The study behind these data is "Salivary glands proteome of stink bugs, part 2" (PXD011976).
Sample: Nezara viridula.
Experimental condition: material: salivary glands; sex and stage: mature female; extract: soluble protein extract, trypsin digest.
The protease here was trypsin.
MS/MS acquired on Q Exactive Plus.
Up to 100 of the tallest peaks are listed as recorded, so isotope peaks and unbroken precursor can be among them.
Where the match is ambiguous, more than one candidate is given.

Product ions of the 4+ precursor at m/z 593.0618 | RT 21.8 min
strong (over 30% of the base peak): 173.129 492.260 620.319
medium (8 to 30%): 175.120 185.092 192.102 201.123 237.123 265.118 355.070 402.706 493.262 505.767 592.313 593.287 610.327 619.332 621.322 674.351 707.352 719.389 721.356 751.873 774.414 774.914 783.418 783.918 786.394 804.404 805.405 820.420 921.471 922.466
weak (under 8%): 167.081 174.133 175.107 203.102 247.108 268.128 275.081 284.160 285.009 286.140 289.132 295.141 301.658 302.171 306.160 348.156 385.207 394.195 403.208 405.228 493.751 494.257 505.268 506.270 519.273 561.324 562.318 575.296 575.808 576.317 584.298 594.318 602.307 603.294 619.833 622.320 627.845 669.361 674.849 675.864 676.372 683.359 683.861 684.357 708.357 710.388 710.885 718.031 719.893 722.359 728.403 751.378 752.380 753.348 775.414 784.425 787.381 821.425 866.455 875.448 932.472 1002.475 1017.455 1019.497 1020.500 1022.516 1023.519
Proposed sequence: SITTTVNKPSHALSQPSQSVMR
P(correct): 0.99
Also possible: -
Molecular formula: C99H169N31O34S
Intensity explained: 59%
Bonds covered: 13 of 21
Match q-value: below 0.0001
Species: Nezara viridula
Residues the ladder does not order: S1-I2, T4-H11
Matched peaks:
167.08  int(PS-H2O)
173.13  a2
174.13  a2 13C
175.11  int(TT-CO)
175.12  y1
185.09  int(PS)
201.12  b2
203.10  int(TT)
284.16  b3-H2O
289.13  y2-NH3
301.66  y5-H2O 2+
302.17  b3
306.16  y2
385.21  b4-H2O
394.20  y7-NH3 2+
402.71  y7 2+
403.21  y7 2+ 13C
405.23  y3
492.26  y4
493.26  y4 13C
506.27  int(PSHAL)
575.30  b11-NH3 2+
602.31  y11 2+
603.29  y5-NH3
610.33  b12-H2O 2+
619.33  b12 2+
619.83  b12 2+ 13C
620.32  y5
621.32  y5 13C
622.32  y5 13C2
707.35  y6
708.36  y6 13C
710.39  b14-H2O 2+
710.89  b14-H2O 2+ 13C
719.39  b14 2+
719.89  b14 2+ 13C
774.41  b15-H2O 2+
774.91  b15-H2O 2+ 13C
775.41  b15-H2O 2+ 13C2
783.42  b15 2+
783.92  b15 2+ 13C
784.43  b15 2+ 13C2
786.39  y7-H2O
787.38  y7-NH3
804.40  y7
805.41  y7 13C
866.46  b17-H2O 2+
1002.48  y9-NH3
1019.50  y9
1020.50  y9 13C
Probably mixed in: YTTVC(cam)VEVSK, 2+, precursor 593.30. Ions: b2 265.12, y5 561.32, y6 721.36, y7 820.42, y8 921.47, y9 1022.52